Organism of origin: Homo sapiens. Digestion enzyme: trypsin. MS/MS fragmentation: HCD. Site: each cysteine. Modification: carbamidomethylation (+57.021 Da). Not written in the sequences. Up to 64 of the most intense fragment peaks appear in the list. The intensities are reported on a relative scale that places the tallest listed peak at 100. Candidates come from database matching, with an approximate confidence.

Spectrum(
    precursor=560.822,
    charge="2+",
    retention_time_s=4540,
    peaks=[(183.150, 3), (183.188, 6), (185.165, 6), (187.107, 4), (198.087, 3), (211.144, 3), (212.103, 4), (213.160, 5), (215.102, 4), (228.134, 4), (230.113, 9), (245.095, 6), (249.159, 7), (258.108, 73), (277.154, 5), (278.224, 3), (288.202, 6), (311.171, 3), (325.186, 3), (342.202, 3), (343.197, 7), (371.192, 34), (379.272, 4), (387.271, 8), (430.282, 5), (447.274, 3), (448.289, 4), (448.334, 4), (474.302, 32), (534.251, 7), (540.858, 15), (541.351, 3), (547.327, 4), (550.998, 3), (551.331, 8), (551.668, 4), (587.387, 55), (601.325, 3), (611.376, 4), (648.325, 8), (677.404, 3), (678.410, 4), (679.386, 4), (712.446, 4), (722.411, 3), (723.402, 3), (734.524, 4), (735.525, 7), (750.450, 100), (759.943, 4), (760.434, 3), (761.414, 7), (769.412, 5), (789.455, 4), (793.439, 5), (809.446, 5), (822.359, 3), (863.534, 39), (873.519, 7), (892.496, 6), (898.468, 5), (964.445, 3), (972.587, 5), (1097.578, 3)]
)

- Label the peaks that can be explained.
  185.165 internal-VL-28
187.107 internal-SV
213.160 internal-VL
230.113 a2
249.159 internal-LY-28
258.108 b2
277.154 internal-LY
288.202 y2
343.197 a3
371.192 b3
387.271 y3
474.302 y4
534.251 b4
587.387 y5
750.450 y6
863.534 y7

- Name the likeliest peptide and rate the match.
  (+43.01)-DVLYLSVIR - 0.99

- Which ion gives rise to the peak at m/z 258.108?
  The peak at m/z 258.108 comes from b2, that is, the first 2 residues (DV), charge 1+.

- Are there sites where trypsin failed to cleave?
  It has none.